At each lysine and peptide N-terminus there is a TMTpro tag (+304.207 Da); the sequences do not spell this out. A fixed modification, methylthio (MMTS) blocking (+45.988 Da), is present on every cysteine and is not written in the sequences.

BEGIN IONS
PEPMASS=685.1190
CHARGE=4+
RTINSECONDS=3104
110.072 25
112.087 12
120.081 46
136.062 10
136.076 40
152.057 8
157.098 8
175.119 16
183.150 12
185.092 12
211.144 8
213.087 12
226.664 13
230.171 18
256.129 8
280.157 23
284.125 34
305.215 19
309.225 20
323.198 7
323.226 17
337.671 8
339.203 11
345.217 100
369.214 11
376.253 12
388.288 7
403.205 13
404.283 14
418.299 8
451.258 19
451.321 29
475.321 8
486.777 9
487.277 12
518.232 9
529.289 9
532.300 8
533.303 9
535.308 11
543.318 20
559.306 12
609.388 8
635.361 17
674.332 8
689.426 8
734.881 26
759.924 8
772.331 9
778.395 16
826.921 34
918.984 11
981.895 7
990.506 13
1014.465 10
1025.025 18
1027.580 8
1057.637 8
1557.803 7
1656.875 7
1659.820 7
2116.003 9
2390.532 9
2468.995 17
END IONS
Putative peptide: RLDPDAIPSPIQVIEDDRNNR
ID confidence: near certain, 99%
Share of listed intensity explained: 48%
Bonds covered: 10 of 20
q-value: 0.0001
Matched peaks: 175.119 = y1, 403.205 = y3, 559.306 = y4, 280.157 = y4++, 674.332 = y5, 337.671 = y5++, 734.881 = y12++, 778.395 = y13++, 826.921 = y14++, 918.984 = y16++, 1025.025 = y18++, 689.426 = b3, 345.217 = b3++, 451.258 = b5++, 486.777 = b6++, 543.318 = b7++, 635.361 = b9++, 772.331 = y6-NH3, 1014.465 = y8-NH3, 284.125 = int(PDA), 339.203 = int(PIQ), 369.214 = int(AIPS), 112.087 = immonium R-NH3, 305.215 = intact tag

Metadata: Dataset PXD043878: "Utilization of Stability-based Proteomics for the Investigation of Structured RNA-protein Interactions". Sample from Homo sapiens. Recorded for this sample: strain: LNCaP; material: nuclear lysate. Enzyme used for proteolysis: trypsin. The instrument in this experiment was Orbitrap Exploris 480; ions were fragmented by HCD.